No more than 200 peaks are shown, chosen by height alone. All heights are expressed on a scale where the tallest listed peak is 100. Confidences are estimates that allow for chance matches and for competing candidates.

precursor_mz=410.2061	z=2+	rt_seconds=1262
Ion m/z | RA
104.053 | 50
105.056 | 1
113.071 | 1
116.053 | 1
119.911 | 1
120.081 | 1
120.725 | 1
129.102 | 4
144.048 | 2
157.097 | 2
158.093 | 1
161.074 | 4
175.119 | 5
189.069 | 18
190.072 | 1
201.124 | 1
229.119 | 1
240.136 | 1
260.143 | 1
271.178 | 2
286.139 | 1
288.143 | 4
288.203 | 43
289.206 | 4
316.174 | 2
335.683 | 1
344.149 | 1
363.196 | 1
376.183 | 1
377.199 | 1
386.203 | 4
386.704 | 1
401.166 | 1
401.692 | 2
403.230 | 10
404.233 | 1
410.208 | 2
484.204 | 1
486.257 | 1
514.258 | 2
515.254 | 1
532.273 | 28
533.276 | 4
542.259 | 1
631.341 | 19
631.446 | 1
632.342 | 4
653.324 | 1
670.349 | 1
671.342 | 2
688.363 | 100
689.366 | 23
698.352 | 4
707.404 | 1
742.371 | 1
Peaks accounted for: 175.119 y1 +R, 288.203 y2 +L, 403.230 y3 +D, 532.273 y4 +E, 631.341 y5 +V, 316.174 y5²⁺, 688.363 y6 +G, 189.069 b2 +MG, 158.093 y1-NH3, 271.178 y2-NH3, 386.203 y3-NH3, 514.258 y4-H2O, 670.349 y6-H2O, 671.342 y6-NH3, 335.683 y6-H2O²⁺, 161.074 a2, 260.143 a3, 401.692 precursor-NH3²⁺, 410.208 precursor²⁺, 129.102 internal GV-CO, 157.097 internal GV, 201.124 internal VE-CO, 229.119 internal VE, 286.139 internal GVE, 401.166 internal GVED, 104.053 imm M, 105.056 imm M isotope, 190.072 b2 isotope, 289.206 y2 isotope, 404.233 y3 isotope, 533.276 y4 isotope, 632.342 y5 isotope, 689.366 y6 isotope
Candidates:
1. MGVEDLR (99%)
Explained intensity: 94%; Backbone bonds with an ion: 6 of 6; Protein's organism: Cellulophaga lytica; Measured neutral mass: 818.398 Da

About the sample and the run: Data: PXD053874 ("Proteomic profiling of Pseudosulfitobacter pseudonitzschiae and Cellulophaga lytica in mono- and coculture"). The study's record names Cellulophaga lytica and Pseudosulfitobacter pseudonitzschiae. Conditions of this sample: material: cells from agar colonies; medium: RMAR agar (1.2% agar). The proteins were cleaved with trypsin. Tandem mass spectra were obtained on Orbitrap Exploris 480 by means of HCD fragmentation.